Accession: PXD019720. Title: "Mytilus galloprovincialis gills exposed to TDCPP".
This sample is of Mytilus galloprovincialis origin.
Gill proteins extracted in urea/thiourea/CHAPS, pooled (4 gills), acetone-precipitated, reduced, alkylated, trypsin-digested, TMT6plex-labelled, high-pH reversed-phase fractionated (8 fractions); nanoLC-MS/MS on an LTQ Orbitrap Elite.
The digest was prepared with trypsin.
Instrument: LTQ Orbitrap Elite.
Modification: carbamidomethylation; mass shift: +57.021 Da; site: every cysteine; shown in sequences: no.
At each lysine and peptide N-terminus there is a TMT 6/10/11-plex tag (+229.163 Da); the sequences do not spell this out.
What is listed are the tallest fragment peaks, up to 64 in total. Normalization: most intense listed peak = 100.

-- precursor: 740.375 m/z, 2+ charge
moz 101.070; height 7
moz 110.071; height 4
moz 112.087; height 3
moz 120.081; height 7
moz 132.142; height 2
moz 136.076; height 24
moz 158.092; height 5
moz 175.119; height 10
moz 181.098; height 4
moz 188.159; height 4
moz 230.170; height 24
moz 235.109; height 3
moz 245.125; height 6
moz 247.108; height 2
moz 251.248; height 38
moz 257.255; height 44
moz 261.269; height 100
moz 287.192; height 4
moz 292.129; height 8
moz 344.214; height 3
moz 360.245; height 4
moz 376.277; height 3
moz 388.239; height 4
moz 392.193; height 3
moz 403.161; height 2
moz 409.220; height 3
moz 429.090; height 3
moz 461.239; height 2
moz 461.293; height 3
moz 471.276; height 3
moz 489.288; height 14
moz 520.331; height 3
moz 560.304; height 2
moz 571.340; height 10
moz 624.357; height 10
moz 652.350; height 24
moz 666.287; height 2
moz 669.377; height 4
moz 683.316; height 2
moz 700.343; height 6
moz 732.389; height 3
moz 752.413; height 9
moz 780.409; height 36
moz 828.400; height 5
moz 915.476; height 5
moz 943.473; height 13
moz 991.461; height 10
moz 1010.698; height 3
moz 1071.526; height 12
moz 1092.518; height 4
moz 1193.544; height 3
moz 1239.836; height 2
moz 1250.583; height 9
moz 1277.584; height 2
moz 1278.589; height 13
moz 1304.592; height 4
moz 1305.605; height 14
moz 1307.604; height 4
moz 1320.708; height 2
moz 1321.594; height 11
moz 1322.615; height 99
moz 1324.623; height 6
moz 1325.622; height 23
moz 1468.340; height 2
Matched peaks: 101.070 = Q immonium, 112.087 = R-NH3 immonium, 120.081 = F immonium, 136.076 = Y immonium, 158.092 = y1-NH3, 175.119 = y1, 230.170 = whole tag, 245.125 = y2-NH3, 287.192 = b1, 360.245 = a2, 388.239 = b2, 392.193 = y3-NH3, 409.220 = y3, 461.293 = a3, 471.276 = b3-H2O, 489.288 = b3, 624.357 = a4, 652.350 = b4, 683.316 = y5-NH3, 700.343 = y5, 752.413 = a5, 780.409 = b5, 828.400 = y6, 915.476 = a6, 943.473 = b6, 991.461 = y7, 1071.526 = b7, 1092.518 = y8
Putative peptide: GTTYQYQFSR
How sure: 99%
Also possible: -
PTMs: only the fixed ones
Elemental formula: C64[13C]4H99N16[15N]O20
Monoisotopic mass: 1478.7357 Da
Bonds covered: 8 of 9
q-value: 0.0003
Precursor neutral mass: 1478.735 Da
Order taken from the database: F8-S9